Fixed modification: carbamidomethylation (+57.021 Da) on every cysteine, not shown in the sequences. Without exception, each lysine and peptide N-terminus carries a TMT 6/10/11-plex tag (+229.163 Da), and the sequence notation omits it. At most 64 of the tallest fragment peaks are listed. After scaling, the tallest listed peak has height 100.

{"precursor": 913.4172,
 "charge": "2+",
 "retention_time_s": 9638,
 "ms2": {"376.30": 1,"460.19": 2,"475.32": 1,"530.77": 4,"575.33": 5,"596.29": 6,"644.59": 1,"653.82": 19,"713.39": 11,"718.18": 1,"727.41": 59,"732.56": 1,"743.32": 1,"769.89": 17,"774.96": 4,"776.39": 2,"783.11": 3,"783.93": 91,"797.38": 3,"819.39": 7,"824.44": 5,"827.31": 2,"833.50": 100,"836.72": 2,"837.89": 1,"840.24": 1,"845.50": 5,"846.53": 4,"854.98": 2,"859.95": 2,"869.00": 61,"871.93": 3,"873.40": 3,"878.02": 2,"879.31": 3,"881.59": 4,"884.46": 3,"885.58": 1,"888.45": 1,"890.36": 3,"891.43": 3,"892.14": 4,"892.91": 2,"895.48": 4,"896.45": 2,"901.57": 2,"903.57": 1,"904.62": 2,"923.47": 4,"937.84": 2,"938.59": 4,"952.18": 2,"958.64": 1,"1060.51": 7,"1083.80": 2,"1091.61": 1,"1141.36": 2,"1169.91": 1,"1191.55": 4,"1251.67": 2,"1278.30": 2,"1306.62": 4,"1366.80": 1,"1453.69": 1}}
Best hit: DDDSNFHMDFIVAA
Match confidence: confident, 99%
Modified residues: only the fixed ones
Theoretical neutral mass: 1824.8192 Da
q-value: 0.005
From protein: Ubiquitin-like modifier-activating enzyme 1 (UBA1, P22314)
Taxon: Homo sapiens
Cleavage: one end was not made by the enzyme
Residues whose order the peaks leave open: D1-D3, S4-N5
Interpreted peaks:
y11: 1251.67
b3: 575.33
b5: 776.39
b6: 923.47
b7: 1060.51
b7^2+: 530.77
b8: 1191.55
b8^2+: 596.29
b9: 1306.62
b9^2+: 653.82
b10: 1453.69
b10^2+: 727.41
b11^2+: 783.93
b12^2+: 833.50
b13^2+: 869.00
a6: 895.48
p-H2O^2+: 904.62

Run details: The biological source of the sample is Homo sapiens. Conditions of this sample: run type: fraction series; strain: Jurkat; material: cells; health: T-cell acute lymphoblastic leukemia cell line; time: 4 hours; tmt channels: vehicle (DMSO) x3, ALV1 1 µM, ALV2 1 µM; fraction: 12. Protease for the digest: trypsin. The measurements used Orbitrap Fusion Lumos as the mass spectrometer and CID for fragmentation. MS2 resolution: low (0.5 m/z tolerance).